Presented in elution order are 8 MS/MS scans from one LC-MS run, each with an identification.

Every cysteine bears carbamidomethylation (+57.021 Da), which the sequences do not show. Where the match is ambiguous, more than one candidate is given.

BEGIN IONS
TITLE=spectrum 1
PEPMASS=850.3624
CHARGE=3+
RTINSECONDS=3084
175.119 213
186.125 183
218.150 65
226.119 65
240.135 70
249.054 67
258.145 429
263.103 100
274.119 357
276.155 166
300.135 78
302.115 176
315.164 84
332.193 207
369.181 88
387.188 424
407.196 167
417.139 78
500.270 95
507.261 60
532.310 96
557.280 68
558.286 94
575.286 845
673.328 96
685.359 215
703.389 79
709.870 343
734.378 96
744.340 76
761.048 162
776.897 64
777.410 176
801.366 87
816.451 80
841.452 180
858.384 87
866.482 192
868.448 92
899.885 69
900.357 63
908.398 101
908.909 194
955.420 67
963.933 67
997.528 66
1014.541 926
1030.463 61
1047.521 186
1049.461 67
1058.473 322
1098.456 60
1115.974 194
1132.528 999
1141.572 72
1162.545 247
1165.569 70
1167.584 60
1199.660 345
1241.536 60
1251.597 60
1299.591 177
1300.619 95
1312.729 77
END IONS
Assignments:
* 258.145 = y(2)-H2O
* 276.155 = y(2)
* 302.115 = b(3)-NH3
* 407.196 = y(3)
* 417.139 = b(4)-NH3
* 557.280 = y(5)-H2O
* 575.286 = y(5)
* 685.359 = y(6)-H2O
* 703.389 = y(6)
* 899.885 = y(15)-NH3²⁺
* 908.398 = y(15)²⁺
* 963.933 = y(16)-NH3²⁺
* 1047.521 = y(9)
* 1049.461 = y(18)-H2O²⁺
* 1058.473 = y(18)²⁺
* 1115.974 = y(19)²⁺
* 1162.545 = y(10)
* 1299.591 = y(11)
Shortlist:
1. GNFDGDQTNDWHDSQEKPAMEK [fairly high]
Precursor mass error: +3.6 ppm; Observed mass: 2548.065 Da

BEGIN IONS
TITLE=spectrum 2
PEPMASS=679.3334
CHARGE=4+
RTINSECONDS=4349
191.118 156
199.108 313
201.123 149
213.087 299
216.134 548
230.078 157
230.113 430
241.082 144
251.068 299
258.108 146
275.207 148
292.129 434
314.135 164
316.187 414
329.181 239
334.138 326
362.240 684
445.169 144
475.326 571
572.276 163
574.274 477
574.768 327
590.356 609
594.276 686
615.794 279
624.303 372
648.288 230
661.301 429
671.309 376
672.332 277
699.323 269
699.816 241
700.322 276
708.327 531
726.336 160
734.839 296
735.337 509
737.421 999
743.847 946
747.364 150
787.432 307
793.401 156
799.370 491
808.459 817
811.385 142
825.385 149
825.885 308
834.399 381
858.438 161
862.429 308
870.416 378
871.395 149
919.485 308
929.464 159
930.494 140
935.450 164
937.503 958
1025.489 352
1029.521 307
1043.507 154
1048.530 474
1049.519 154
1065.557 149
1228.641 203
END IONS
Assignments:
* 201.123 = int. IS
* 216.134 = int. SK
* 230.078 = int. DN
* 230.113 = int. QT
* 258.108 = int. QE
* 275.207 = y(2)
* 292.129 = int. YQ
* 334.138 = int. AFD
* 362.240 = y(3)
* 445.169 = int. DNSQ
* 475.326 = y(4)
* 572.276 = b(5)
* 590.356 = y(5)
* 615.794 = b(11)²⁺
* 671.309 = b(12)-NH3²⁺
* 672.332 = y(18)³⁺
* 699.323 = b(13)-H2O²⁺
* 699.816 = b(13)-NH3²⁺
* 700.322 = b(13)-NH3²⁺+i
* 708.327 = b(13)²⁺
* 734.839 = b(14)-H2O²⁺
* 735.337 = b(14)-NH3²⁺
* 737.421 = y(6)
* 743.847 = b(14)²⁺
* 808.459 = y(7)
* 825.385 = b(15)²⁺
* 834.399 = y(15)-H2O²⁺
* 919.485 = y(8)-H2O
* 937.503 = y(8)
* 1048.530 = y(9)-NH3
* 1065.557 = y(9)
* 1228.641 = y(10)
Shortlist:
1. GDDRKQTIDNSQGAYQEAFDISKK [high]
Precursor mass error: +3.7 ppm; Observed mass: 2713.304 Da

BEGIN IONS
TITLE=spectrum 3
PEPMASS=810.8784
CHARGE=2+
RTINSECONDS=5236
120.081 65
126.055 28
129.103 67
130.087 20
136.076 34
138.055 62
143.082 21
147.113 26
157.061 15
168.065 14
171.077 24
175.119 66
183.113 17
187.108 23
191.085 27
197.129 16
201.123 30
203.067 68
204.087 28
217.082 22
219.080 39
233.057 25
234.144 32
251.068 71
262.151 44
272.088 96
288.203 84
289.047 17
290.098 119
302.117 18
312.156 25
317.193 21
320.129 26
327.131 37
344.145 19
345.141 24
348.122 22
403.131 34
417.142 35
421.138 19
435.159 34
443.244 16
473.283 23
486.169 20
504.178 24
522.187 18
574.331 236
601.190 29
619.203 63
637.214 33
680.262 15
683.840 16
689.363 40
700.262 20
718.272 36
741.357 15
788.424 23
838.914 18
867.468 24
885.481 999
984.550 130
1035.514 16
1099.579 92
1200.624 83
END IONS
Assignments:
* 143.082 = int. AA
* 175.119 = y(1)
* 191.085 = int. SM-CO
* 197.129 = int. VP
* 203.067 = b(2)
* 217.082 = int. TD
* 219.080 = int. SM
* 272.088 = b(3)-H2O
* 290.098 = b(3)
* 302.117 = int. SMT-H2O
* 312.156 = int. DVP
* 317.193 = y(3)
* 320.129 = int. SMT
* 348.122 = int. MTD
* 403.131 = b(4)-H2O
* 421.138 = b(4)
* 443.244 = y(9)²⁺
* 473.283 = y(5)
* 504.178 = b(5)-H2O
* 522.187 = b(5)
* 574.331 = y(6)
* 619.203 = b(6)-H2O
* 637.214 = b(6)
* 689.363 = y(7)
* 718.272 = b(7)-H2O
* 788.424 = y(8)
* 867.468 = y(9)-H2O
* 885.481 = y(9)
* 984.550 = y(10)
* 1099.579 = y(11)
* 1200.624 = y(12)
Shortlist:
1. SDSMTDVPVDTGVAAR [high]
Precursor mass error: -2.4 ppm; Observed mass: 1619.742 Da

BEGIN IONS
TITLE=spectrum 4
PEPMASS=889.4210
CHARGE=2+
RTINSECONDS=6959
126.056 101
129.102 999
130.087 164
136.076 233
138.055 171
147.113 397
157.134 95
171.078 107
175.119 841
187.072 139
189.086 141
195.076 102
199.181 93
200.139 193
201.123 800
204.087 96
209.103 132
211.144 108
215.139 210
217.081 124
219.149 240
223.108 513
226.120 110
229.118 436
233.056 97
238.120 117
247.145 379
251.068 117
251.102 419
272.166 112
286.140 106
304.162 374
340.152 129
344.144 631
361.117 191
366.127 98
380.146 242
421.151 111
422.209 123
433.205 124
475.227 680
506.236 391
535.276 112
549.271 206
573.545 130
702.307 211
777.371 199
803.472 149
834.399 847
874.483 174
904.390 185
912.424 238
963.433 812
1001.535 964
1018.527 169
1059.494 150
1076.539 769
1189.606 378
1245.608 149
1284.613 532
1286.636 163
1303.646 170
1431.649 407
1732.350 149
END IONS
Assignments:
* 175.119 = y(1)
* 201.123 = a(2)
* 229.118 = b(2)
* 304.162 = y(2)
* 344.144 = b(3)
* 361.117 = int. DMN
* 433.205 = y(3)
* 702.307 = b(6)
* 777.371 = y(6)
* 834.399 = y(7)
* 963.433 = y(8)
* 1059.494 = y(9)-NH3
* 1076.539 = y(9)
* 1189.606 = y(10)
* 1286.636 = y(11)-NH3
* 1303.646 = y(11)
Shortlist:
1. DIDMNLLEGESKEER [high]
Precursor mass error: +4.2 ppm; Observed mass: 1776.827 Da

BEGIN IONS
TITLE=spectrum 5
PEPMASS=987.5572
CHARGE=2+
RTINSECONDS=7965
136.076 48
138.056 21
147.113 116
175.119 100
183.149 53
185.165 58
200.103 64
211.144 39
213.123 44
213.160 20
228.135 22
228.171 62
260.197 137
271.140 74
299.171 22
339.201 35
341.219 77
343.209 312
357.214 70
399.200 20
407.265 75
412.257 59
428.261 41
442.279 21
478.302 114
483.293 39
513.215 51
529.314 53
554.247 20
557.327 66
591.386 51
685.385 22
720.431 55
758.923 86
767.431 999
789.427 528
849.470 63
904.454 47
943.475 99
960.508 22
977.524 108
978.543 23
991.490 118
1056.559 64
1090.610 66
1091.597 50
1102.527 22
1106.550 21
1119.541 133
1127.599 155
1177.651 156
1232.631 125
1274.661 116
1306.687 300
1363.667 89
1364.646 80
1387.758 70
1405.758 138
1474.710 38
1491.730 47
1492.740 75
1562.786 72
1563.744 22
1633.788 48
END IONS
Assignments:
* 147.113 = y(1)
* 228.171 = int. KV
* 260.197 = y(2)
* 339.201 = int. KVE-H2O
* 357.214 = int. KVE
* 407.265 = y(3)
* 478.302 = y(4)
* 591.386 = y(5)
* 720.431 = y(6)
* 758.923 = y(13)-NH3²⁺
* 767.431 = y(13)²⁺
* 849.470 = y(7)
* 960.508 = y(8)-NH3
* 977.524 = y(8)
* 978.543 = prec-H2O²⁺
* 1090.610 = y(9)
* 1177.651 = y(10)
* 1306.687 = y(11)
* 1387.758 = y(12)-H2O
* 1405.758 = y(12)
Shortlist:
1. (ac)-LERKVESLQEEIAFLK [fairly high]
Precursor mass error: +8.4 ppm; Observed mass: 1973.100 Da

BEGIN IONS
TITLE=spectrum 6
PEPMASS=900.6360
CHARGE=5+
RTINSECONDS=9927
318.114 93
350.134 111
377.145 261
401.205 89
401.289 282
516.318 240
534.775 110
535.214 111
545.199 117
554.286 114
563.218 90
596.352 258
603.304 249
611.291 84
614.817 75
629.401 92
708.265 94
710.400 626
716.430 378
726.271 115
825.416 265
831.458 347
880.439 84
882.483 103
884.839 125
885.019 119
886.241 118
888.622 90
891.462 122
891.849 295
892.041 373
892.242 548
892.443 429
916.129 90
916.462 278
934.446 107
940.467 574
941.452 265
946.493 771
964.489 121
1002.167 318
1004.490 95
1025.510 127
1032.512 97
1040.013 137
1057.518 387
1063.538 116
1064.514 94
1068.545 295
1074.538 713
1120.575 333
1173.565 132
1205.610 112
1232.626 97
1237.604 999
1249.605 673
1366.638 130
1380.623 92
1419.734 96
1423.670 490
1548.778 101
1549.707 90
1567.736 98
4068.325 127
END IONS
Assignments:
* 350.134 = int. GEY
* 377.145 = int. GGFD
* 401.289 = y(3)
* 516.318 = y(4)
* 629.401 = y(5)
* 716.430 = y(6)
* 831.458 = y(7)
* 946.493 = y(8)
* 1057.518 = y(9)-NH3
* 1068.545 = y(19)-H2O²⁺
* 1074.538 = y(9)
* 1237.604 = y(10)
* 1366.638 = y(11)
* 1423.670 = y(12)
Shortlist:
1. YDVLSDPQERAWYDNHREALLKGGFDGEYQDDSLDLLR [fairly high]
Precursor mass error: +7.4 ppm; Observed mass: 4498.144 Da

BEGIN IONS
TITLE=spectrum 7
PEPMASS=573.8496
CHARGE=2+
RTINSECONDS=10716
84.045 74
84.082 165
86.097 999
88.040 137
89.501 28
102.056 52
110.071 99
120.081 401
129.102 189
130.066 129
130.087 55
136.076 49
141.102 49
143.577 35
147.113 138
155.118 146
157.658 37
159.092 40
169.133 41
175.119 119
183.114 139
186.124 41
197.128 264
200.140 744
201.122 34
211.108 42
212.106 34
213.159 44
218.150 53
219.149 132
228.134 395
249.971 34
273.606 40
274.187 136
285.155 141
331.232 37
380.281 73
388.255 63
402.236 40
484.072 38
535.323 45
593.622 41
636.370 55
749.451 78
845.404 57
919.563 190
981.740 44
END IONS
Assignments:
* 84.082 = K-NH3 immonium
* 86.097 = L/I immonium
* 120.081 = F immonium
* 129.102 = y(1)-H2O
* 130.087 = y(1)-NH3
* 147.113 = y(1)
* 200.140 = a(2)
* 201.122 = y(2)-NH3
* 211.108 = b(2)-NH3
* 218.150 = y(2)
* 228.134 = b(2)
* 285.155 = b(3)
* 331.232 = y(3)
* 388.255 = y(4)
* 535.323 = y(5)
* 636.370 = y(6)
* 749.451 = y(7)
* 919.563 = y(9)
Shortlist:
1. NLGLLTFGLAK [high]
Precursor mass error: +3.3 ppm; Observed mass: 1145.685 Da

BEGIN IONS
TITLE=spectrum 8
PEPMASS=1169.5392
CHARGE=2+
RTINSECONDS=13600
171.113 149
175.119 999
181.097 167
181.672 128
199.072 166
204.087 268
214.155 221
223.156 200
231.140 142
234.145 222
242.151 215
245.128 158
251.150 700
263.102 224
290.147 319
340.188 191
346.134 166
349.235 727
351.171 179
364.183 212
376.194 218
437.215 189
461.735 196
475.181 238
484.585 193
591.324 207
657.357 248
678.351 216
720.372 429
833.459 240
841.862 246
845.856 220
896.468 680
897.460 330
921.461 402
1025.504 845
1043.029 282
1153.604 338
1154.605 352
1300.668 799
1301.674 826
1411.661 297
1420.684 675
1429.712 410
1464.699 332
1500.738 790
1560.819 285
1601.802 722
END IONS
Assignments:
* 175.119 = y(1)
* 214.155 = int. QL-CO
* 242.151 = int. QL
* 263.102 = b(2)
* 290.147 = y(2)
* 437.215 = y(3)
* 475.181 = b(4)-H2O
* 678.351 = y(5)
* 896.468 = y(7)
* 1025.504 = y(8)
* 1153.604 = y(9)
* 1154.605 = y(9)+i
* 1300.668 = y(10)
* 1301.674 = y(10)+i
* 1429.712 = y(11)
* 1500.738 = y(12)
* 1601.802 = y(13)
Shortlist:
1. DFTEDQTAEFKEAFQLFDR selected as M+1 [fairly high]
Observed mass: 2337.064 Da (M+1 peak)

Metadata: The sample was taken from Homo sapiens. Experimental condition: material: colon mucosa biopsy; clinical group: rheumatoid arthritis, gastrointestinal healthy; method: label-free LC-MS/MS, Q Exactive Plus, positive DDA. MS/MS fragmentation: HCD.